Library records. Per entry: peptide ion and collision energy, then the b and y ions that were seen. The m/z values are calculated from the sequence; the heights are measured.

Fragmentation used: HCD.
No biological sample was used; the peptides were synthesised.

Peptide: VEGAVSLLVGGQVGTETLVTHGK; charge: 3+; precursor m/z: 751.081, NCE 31
1042.553	1.00 "y10+"
1383.723	0.56 "y14+"
357.177	0.49 "b4+"
442.241	0.49 "y4+"
286.140	0.45 "b3+"
229.118	0.43 "b2+"
1141.621	0.37 "y11+"
741.899	0.32 "y15++"
755.441	0.29 "y7+"
341.193	0.26 "y3+"
541.309	0.22 "y5+"
798.441	0.22 "y16++"
1482.791	0.20 "y15+"
985.531	0.19 "y9+"
692.365	0.18 "y14++"
654.393	0.16 "y6+"
1326.701	0.14 "y13+"
884.484	0.13 "y8+"
898.499	0.13 "y18++"
1024.555	0.13 "b21++"
204.134	0.12 "y2+"
456.245	0.12 "b5+"
948.033	0.11 "y19++"
656.361	0.10 "b7+"
769.445	0.09 "b8+"
854.983	0.09 "y17++"
1012.063	0.08 "y21++"
521.780	0.07 "y10++"
571.314	0.07 "y11++"
663.854	0.06 "y13++"
147.113	0.05 "y1+"
868.514	0.05 "b9+"
1110.615	0.05 "b12+"
1269.680	0.05 "y12+"
1595.875	0.05 "y16+"

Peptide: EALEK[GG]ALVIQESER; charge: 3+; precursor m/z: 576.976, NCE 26
648.295	1.00 "y5+"
761.379	0.87 "y6+"
520.236	0.48 "y4+"
860.447	0.32 "y7+"
968.541	0.23 "b8+"
381.193	0.22 "y6++"
391.194	0.17 "y3+"
869.473	0.16 "b7+"
764.920	0.14 "y12++"
643.857	0.11 "y10++"
201.087	0.10 "b2+"
708.378	0.08 "y11++"
756.389	0.08 "b6+"
484.774	0.06 "b8++"
973.531	0.06 "y8+"
324.651	0.05 "y5++"
430.727	0.05 "y7++"
1044.568	0.05 "y9+"
1081.625	0.05 "b9+"
175.119	0.04 "y1+"
435.240	0.03 "b7++"
443.214	0.03 "b4+"
304.162	0.02 "y2+"
685.352	0.02 "b5+"
800.439	0.02 "y13++"

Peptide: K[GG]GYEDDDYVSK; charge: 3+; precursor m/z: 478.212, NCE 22
496.277	1.00 "y4+"
463.230	0.99 "b3+"
611.304	0.97 "y5+"
333.213	0.92 "y3+"
841.357	0.90 "y7+"
234.145	0.76 "y2+"
726.330	0.69 "y6+"
592.273	0.60 "b4+"
937.353	0.55 "b7+"
300.167	0.49 "b2+"
707.299	0.43 "b5+"
354.153	0.34 "b5++"
469.180	0.28 "b7++"
411.667	0.27 "b6++"
248.642	0.22 "y4++"
296.640	0.22 "b4++"
822.326	0.22 "b6+"
147.113	0.21 "y1+"
970.400	0.19 "y8+"
1100.417	0.19 "b8+"
363.669	0.16 "y6++"
306.155	0.12 "y5++"
550.712	0.12 "b8++"
421.182	0.11 "y7++"
567.235	0.10 "y9++"
485.704	0.09 "y8++"
232.119	0.03 "b3++"

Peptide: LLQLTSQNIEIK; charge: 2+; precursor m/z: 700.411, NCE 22
932.505	1.00 "y8+"
587.327	0.95 "y10++"
355.234	0.85 "b3+"
1045.589	0.76 "y9+"
831.457	0.67 "y7+"
1173.647	0.34 "y10+"
468.318	0.30 "b4+"
227.175	0.29 "b2+"
389.239	0.29 "y3+"
147.113	0.22 "y1+"
569.366	0.20 "b5+"
260.197	0.17 "y2+"
744.425	0.17 "y6+"
643.869	0.16 "y11++"
1011.583	0.16 "b9+"
616.366	0.13 "y5+"
1253.710	0.11 "b11+"
1140.626	0.10 "b10+"
502.324	0.06 "y4+"
898.499	0.06 "b8+"
656.398	0.04 "b6+"
466.756	0.03 "y8++"
784.456	0.03 "b7+"

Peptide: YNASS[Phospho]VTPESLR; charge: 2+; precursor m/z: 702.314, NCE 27
601.330	1.00 "y5+"
278.114	0.83 "b2+"
349.151	0.34 "b3+"
801.446	0.20 "y7+"
1126.514	0.19 "y10+"
968.445	0.15 "y8+"
1055.477	0.15 "y9+"
175.119	0.14 "y1+"
375.235	0.14 "y3+"
563.761	0.05 "y10++"
288.203	0.04 "y2+"
436.183	0.04 "b4+"
504.278	0.04 "y4+"

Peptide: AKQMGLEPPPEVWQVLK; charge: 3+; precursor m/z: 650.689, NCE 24
596.840	1.00 "y10++"
758.387	0.38 "b7+"
998.567	0.22 "y8+"
548.313	0.21 "y9++"
428.223	0.14 "b8++"
1095.620	0.11 "y9+"
629.344	0.09 "b6+"
476.750	0.06 "b9++"
855.439	0.06 "b8+"
673.403	0.05 "y5+"
1192.672	0.05 "y10+"
379.697	0.03 "b7++"
459.238	0.03 "b4+"
499.787	0.03 "y8++"
661.361	0.03 "y11++"
772.472	0.03 "y6+"
875.963	0.03 "y15++"
901.514	0.03 "y7+"
147.113	0.02 "y1+"
200.139	0.02 "b2+"
639.332	0.02 "b12++"
811.934	0.02 "y14++"
260.197	0.01 "y2+"
386.739	0.01 "y6++"
589.797	0.01 "b11++"
845.935	0.01 "b15++"

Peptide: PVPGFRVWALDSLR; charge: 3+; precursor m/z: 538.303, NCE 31
708.891	1.00 "y12++"
197.128	0.11 "b2+"
660.365	0.06 "y11++"
375.235	0.05 "y3+"
175.119	0.02 "y1+"
490.262	0.02 "y4+"
758.425	0.02 "y13++"
674.383	0.01 "y6+"

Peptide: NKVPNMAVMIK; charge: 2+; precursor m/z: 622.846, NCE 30
903.479	1.00 "y8+"
342.214	0.21 "b3+"
854.455	0.12 "b8+"
147.113	0.08 "y1+"
452.243	0.06 "y8++"
391.237	0.05 "y3+"
1002.547	0.05 "y9+"
260.197	0.03 "y2+"
490.306	0.03 "y4+"
565.825	0.03 "y10++"
692.383	0.03 "y6+"
806.426	0.03 "y7+"
561.343	0.02 "y5+"
985.496	0.02 "b9+"
755.387	0.01 "b7+"